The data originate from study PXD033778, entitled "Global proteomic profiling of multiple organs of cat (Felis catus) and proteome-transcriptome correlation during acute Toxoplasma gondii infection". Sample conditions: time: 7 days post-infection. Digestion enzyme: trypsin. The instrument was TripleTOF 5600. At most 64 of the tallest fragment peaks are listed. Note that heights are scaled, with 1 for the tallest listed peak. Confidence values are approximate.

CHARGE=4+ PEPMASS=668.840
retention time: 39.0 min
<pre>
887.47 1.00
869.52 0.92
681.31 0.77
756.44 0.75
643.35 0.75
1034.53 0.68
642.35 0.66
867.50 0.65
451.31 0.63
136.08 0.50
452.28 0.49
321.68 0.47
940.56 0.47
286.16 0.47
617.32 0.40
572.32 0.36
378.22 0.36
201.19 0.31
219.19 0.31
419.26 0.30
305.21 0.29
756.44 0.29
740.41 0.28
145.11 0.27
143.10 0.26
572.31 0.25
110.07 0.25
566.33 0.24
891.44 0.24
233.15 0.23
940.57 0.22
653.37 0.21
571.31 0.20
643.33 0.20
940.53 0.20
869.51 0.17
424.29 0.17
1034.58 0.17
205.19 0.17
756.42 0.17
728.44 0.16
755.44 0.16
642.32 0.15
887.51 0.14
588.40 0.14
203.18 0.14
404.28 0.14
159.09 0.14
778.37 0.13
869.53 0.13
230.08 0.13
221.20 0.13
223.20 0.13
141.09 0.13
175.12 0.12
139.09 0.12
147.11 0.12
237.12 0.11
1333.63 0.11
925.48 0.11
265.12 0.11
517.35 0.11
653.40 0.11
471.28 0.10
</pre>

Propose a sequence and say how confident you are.
- (itraq8)-NM(ox)DPLNDNVTSLLNASSDK(itraq8) (confidence 0.99)

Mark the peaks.
b3 681.31; y1 451.31; b1 419.26; cleaved tag 305.21; y4 740.41; y2 566.33; b5 891.44; y3 653.37; b4 778.37; b9 1333.63; y6 925.48

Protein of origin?
Myosin heavy chain 11 (MYH11, A0ABI7XLU1), residues 602 to 620.

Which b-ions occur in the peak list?
b1, b3, b4, b5 and b9.

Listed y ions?
y1, y2, y3, y4 and y6.

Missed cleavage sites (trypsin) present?
Missed cleavages: none.